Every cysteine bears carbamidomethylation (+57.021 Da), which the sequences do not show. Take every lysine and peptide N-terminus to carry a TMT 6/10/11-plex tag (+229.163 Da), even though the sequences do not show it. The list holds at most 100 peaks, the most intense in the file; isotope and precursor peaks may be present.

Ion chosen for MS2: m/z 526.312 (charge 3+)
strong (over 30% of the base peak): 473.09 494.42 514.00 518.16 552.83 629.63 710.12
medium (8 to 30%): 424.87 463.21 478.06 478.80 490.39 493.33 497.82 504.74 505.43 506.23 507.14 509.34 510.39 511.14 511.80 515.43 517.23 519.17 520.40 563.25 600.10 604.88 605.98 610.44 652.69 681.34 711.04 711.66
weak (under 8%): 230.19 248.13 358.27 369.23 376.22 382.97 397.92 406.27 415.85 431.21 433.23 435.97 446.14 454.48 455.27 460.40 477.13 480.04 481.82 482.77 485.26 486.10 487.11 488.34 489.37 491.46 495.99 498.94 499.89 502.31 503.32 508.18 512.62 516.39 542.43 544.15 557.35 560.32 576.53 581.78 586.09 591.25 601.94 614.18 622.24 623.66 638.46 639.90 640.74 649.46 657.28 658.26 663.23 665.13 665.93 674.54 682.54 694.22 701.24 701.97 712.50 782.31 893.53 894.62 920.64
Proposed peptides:
1. QDSPPPKPPR [strong]
Calculated monoisotopic mass: 1575.9139 Da | Explained intensity: 17% | Source protein: Tyrosine-protein phosphatase non-receptor type 12 (PTPN12, Q05209) | Position in protein: 330-339 | Precursor neutral mass: 1575.914 Da | Order not shown by the fragments: P5-K7, P8-R10
Assignments: 358.27 -> b1; 473.09 -> b2; 509.34 -> y7++; 520.40 -> parent-H2O+++; 552.83 -> y8++; 560.32 -> b3; 604.88 -> b7++; 610.44 -> y9++; 657.28 -> b4; 920.64 -> y6

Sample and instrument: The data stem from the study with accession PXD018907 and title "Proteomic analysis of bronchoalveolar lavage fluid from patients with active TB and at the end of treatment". Organism: Homo sapiens. The enzyme used for digestion was trypsin. Measured on Orbitrap Fusion Lumos (CID). Low-resolution MS/MS; allow 0.5 m/z on fragment masses.